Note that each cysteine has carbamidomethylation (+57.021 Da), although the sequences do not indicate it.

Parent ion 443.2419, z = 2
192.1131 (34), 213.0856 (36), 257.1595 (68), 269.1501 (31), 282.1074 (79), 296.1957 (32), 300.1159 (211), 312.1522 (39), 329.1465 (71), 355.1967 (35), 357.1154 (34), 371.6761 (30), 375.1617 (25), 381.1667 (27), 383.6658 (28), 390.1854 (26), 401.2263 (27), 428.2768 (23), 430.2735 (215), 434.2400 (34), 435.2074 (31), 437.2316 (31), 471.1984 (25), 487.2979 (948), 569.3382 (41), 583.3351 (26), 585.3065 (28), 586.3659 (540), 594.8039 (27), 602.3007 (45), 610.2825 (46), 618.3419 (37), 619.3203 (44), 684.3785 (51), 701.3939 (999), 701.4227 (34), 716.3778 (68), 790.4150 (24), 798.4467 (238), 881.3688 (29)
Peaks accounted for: y4+ 430.2735, y5+ 487.2979, y6+ 586.3659, y7+ 701.3939, y8+ 798.4467, b3+ 300.1159, y2-NH3+ 257.1595, y6-NH3+ 569.3382, b3-H2O+ 282.1074, p-H2O++ 434.2400, int. PD 213.0856, int. PDV 312.1522, int. DVGG 329.1465
Sequences that fit:
#1 SPDVGGVVR - 0.99
Modifications: none
Precursor error: -2.6 ppm
Taxon: Caulobacter vibrioides
Measured neutral mass: 884.469 Da
Termini: one end was not made by the enzyme
Order not shown by the fragments: G6-R9

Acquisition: Sample from Caulobacter vibrioides NA1000. Proteins were cut into peptides with trypsin. The data come from timsTOF Pro.